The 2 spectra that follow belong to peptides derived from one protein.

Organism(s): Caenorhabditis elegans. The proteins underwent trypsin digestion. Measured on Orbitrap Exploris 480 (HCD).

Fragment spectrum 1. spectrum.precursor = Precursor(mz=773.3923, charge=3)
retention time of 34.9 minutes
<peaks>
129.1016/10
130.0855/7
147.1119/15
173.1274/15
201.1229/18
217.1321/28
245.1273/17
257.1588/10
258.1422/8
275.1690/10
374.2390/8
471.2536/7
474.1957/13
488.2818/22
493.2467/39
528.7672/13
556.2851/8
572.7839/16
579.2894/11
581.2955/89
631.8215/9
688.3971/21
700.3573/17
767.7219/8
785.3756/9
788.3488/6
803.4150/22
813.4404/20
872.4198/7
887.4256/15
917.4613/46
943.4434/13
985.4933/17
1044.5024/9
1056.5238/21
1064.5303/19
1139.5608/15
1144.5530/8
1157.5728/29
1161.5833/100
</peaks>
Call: LSANKGEIGDATPFNDTVNVQK
Estimated confidence: very strong
Matched peaks: 129.1016 [y1-H2O], 130.0855 [y1-NH3], 147.1119 [y1], 173.1274 [a2], 201.1229 [b2], 217.1321 [int. PF-CO], 245.1273 [int. PF], 257.1588 [y2-H2O], 258.1422 [y2-NH3], 275.1690 [y2], 374.2390 [y3], 471.2536 [y4-NH3], 474.1957 [int. PFND], 488.2818 [y4], 493.2467 [b10(2+)], 528.7672 [b11(2+)], 572.7839 [y10-NH3(2+)], 579.2894 [b12(2+)], 581.2955 [y10(2+)], 631.8215 [y11(2+)], 688.3971 [y6], 700.3573 [b7], 767.7219 [precursor-NH3(3+)], 803.4150 [y7], 813.4404 [b8], 917.4613 [y8], 985.4933 [b10], 1056.5238 [b11], 1064.5303 [y9], 1139.5608 [b12-H2O], 1144.5530 [y10-NH3], 1157.5728 [b12], 1161.5833 [y10]

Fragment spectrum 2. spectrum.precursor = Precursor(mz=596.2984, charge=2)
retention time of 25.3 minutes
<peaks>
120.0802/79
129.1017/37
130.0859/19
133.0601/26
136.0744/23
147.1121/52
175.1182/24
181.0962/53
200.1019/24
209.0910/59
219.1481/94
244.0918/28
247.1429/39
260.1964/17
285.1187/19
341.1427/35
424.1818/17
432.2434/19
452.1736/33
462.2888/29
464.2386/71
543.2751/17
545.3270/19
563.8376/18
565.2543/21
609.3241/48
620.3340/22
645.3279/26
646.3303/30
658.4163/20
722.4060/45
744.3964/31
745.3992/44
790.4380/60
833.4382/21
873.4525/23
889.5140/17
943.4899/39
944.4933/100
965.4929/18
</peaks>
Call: EPDQLM[+15.9949]TTLK
Estimated confidence: very strong
Matched peaks: 129.1017 [y1-H2O], 130.0859 [y1-NH3], 147.1121 [y1], 209.0910 [b2-H2O], 260.1964 [y2], 341.1427 [int. PDQ], 452.1736 [b4-H2O], 462.2888 [y4], 545.3270 [y5-CH4SO], 565.2543 [b5-H2O], 609.3241 [y5], 722.4060 [y6], 833.4382 [y7-NH3], 965.4929 [y8]

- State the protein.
  DNA-directed RNA polymerase II subunit RPB2 (rpb-2, Q10578).

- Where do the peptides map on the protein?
  EPDQLMTTLK (585-594), LSANKGEIGDATPFNDTVNVQK (995-1016).

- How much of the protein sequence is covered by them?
  3% of the protein: 32 of 1193 residues.